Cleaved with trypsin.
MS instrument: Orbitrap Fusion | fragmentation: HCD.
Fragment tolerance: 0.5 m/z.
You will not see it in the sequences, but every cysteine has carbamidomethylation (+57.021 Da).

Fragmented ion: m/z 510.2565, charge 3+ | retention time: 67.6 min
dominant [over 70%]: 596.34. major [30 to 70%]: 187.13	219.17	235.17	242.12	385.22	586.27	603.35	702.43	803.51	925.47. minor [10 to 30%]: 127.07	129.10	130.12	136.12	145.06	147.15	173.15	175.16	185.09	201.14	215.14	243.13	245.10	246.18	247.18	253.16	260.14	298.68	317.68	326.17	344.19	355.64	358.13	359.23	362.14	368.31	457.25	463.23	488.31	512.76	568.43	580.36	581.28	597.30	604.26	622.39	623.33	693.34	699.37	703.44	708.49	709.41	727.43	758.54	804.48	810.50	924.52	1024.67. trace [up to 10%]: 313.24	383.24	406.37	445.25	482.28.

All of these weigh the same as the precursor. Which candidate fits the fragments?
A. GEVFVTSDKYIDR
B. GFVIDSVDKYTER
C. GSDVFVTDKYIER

Choose C, GSDVFVTDKYIER. Matched ions (b and y): 4 for A, 3 for B and 11 for C.

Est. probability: 99%
Interpreted peaks: b2-18 = 127.07; imm(Y) = 136.12; b2 = 145.06; y1 = 175.16; b3-18 = 242.12; b3 = 260.14; y7^2 = 463.23; b5-18 = 488.31; y8^2 = 512.76; y4 = 580.36; y9^2 = 586.27; y11^2 = 693.34; y5 = 708.49; y7 = 924.52